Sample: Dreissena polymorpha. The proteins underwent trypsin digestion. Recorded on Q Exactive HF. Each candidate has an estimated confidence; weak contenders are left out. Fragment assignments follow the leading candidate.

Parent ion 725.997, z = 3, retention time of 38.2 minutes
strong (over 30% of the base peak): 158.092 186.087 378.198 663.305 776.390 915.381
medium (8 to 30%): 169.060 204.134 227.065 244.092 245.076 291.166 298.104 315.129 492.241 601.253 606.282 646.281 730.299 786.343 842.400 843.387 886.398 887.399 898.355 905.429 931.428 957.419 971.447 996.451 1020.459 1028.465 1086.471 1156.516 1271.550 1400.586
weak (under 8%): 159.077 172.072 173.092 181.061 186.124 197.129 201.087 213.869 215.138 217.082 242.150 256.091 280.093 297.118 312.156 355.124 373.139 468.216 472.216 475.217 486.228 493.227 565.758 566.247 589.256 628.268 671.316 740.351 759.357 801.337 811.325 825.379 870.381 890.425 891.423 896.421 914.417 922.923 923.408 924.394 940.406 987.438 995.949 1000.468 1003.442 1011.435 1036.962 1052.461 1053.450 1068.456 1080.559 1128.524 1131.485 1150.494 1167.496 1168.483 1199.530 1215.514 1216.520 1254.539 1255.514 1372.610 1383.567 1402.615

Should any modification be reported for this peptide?
No, nothing to report.

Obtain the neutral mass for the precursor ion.
2174.969 Da. Working: subtract the proton mass 1.00728 from the m/z, then multiply by 3.

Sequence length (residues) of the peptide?
A total of 20 residues.

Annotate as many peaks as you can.
a2 = 158.092, b2-NH3 = 169.060, GN internal = 172.072, AE-CO internal = 173.092, b2 = 186.087, y2-H2O = 186.124, AE internal = 201.087, y2 = 204.134, DE-CO internal = 217.082, DE-H2O internal = 227.065, LQ internal = 242.150, QD internal = 244.092, DE internal = 245.076, y3 = 291.166, b3-H2O = 297.118, b3-NH3 = 298.104, b3 = 315.129, y4 = 378.198, AERD internal = 472.216, y5-NH3 = 475.217, EAER internal = 486.228, y5 = 492.241, y11-H2O++ = 565.758, y11-NH3++ = 566.247, y6-NH3 = 589.256, y6 = 606.282, y7-NH3 = 646.281, y7 = 663.305, b6 = 671.316, y8-NH3 = 759.357, y8 = 776.390, b7 = 786.343, y16-NH3++ = 887.399, b8-NH3 = 898.355, y9 = 905.429, b8 = 915.381, y17-NH3++ = 922.923, y17++ = 931.428, y18-NH3++ = 987.438, y18++ = 995.949, y18++ M+1 = 996.451, a9 = 1000.468, b9-NH3 = 1011.435, y10 = 1020.459, b9 = 1028.465, a10 = 1128.524, y11-NH3 = 1131.485, b10 = 1156.516, b11 = 1271.550, b12-NH3 = 1383.567, b12 = 1400.586

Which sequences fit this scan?
1. NAEAERDELQDEIGNNSSGK [very strong]

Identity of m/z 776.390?
m/z 776.390: y8, the last 8 residues (IGNNSSGK), charge 1+.